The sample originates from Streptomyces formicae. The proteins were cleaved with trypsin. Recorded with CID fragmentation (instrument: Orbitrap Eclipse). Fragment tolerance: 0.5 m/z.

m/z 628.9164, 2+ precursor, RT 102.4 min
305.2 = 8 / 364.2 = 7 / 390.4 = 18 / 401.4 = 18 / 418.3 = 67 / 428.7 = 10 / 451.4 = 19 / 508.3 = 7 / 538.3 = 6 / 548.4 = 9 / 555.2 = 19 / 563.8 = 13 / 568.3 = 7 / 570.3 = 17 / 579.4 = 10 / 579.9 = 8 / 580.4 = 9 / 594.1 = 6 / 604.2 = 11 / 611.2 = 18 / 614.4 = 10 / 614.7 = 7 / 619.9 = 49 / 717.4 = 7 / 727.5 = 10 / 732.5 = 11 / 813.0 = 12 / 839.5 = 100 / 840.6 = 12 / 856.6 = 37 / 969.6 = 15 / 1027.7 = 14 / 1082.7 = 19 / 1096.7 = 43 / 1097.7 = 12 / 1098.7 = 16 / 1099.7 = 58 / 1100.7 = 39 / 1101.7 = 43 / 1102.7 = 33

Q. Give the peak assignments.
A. 401.4 = y3 +LLR | 839.5 = y7 | 418.3 = b1 +[TMTpro]-L | 614.4 = b3 +PV | 727.5 = b4 +L | 856.6 = b5 +E | 969.6 = b6 +L | 1082.7 = b7 +L | 390.4 = a1 | 619.9 = precursor-H2O²⁺ | 840.6 = y7 13C

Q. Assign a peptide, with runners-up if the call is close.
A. [TMTpro]-LPVLELLR [99%]

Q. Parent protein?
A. DNA-(apurinic or apyrimidinic site) lyase (J4032_08955, A0ABY3WGF7), residues 106 to 113; number of other genes with the same peptide: 1.